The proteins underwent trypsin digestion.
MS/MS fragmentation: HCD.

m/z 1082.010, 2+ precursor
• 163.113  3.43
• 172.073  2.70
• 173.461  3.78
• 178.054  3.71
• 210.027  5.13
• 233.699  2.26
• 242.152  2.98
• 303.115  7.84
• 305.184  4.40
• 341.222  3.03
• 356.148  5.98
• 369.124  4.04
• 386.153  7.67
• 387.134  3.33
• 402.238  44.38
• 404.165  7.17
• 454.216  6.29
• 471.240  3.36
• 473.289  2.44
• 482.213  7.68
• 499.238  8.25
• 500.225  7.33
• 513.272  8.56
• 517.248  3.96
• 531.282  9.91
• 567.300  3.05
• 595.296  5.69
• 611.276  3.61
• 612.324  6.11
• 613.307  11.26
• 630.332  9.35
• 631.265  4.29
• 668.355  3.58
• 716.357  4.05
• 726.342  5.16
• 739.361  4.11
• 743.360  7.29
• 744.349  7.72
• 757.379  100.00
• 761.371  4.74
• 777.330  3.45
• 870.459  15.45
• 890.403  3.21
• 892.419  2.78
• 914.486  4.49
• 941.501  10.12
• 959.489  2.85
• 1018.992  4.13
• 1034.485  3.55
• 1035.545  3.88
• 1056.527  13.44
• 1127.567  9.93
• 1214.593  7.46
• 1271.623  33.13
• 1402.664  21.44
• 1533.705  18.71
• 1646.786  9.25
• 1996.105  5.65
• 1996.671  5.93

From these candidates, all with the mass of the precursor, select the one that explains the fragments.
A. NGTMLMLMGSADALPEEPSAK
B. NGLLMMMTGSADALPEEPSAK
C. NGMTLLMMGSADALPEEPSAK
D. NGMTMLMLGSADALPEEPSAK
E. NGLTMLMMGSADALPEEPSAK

C fits best. Looking at matched b and y ions, we get 17 for A, 12 for B, 20 for C, 14 for D and 18 for E.

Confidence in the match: 99%
Ion assignments: 172.073 (b(2)) | 303.115 (b(3)) | 305.184 (y(3)) | 356.148 (internal PEE) | 386.153 (b(4)-H2O) | 387.134 (b(4)-NH3) | 402.238 (y(4)) | 404.165 (b(4)) | 499.238 (b(5)-H2O) | 500.225 (b(5)-NH3) | 513.272 (y(5)-H2O) | 517.248 (b(5)) | 531.282 (y(5)) | 611.276 (internal PEEPSA) | 612.324 (b(6)-H2O) | 613.307 (b(6)-NH3) | 630.332 (b(6)) | 739.361 (y(7)-H2O) | 743.360 (b(7)-H2O) | 744.349 (b(7)-NH3) | 757.379 (y(7)) | 761.371 (b(7)) | 870.459 (y(8)) | 892.419 (b(8)) | 941.501 (y(9)) | 1056.527 (y(10)) | 1127.567 (y(11)) | 1214.593 (y(12)) | 1271.623 (y(13)) | 1402.664 (y(14)) | 1533.705 (y(15)) | 1646.786 (y(16))